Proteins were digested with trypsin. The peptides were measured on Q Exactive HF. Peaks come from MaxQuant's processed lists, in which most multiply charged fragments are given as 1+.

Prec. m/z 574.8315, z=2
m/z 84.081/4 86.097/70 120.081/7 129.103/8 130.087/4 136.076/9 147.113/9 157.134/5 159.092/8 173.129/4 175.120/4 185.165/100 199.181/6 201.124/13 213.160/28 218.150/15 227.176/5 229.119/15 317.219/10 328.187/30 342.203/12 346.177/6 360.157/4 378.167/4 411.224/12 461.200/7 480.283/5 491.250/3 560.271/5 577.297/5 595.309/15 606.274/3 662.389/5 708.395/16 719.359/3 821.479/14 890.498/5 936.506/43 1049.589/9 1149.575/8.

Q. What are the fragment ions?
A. y1 147.113, y2 218.150, y3 317.219, y4 480.283, y5 595.309, y6 708.395, y7 821.479, y8 936.506, y9 1049.589, b2 213.160, b3 328.187, y1-H2O 129.103, y1-NH3 130.087, y2-NH3 201.124, y5-H2O 577.297, a2 185.165, LI-CO internal 199.181, LI internal 227.176, LD internal 229.119, LDL internal 342.203, S[Formyl]YV-H2O internal 360.157, S[Formyl]YV internal 378.167, IS[Formyl]YV internal 491.250, K-NH3 immonium 84.081, L/I immonium 86.097, Y immonium 136.076

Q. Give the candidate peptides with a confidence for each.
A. VLDLIS[Formyl]YVAK - 90%

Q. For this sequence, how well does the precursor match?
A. Compared with the calculated m/z (574.8317), the error amounts to -0.4 ppm.

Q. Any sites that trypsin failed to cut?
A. No, none.

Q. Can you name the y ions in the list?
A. y1, y2, y3, y4, y5, y6, y7, y8 and y9.

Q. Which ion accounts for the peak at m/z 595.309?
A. For m/z 595.309, the assignment is y5: the last 5 residues (SYVAK), charge 1+.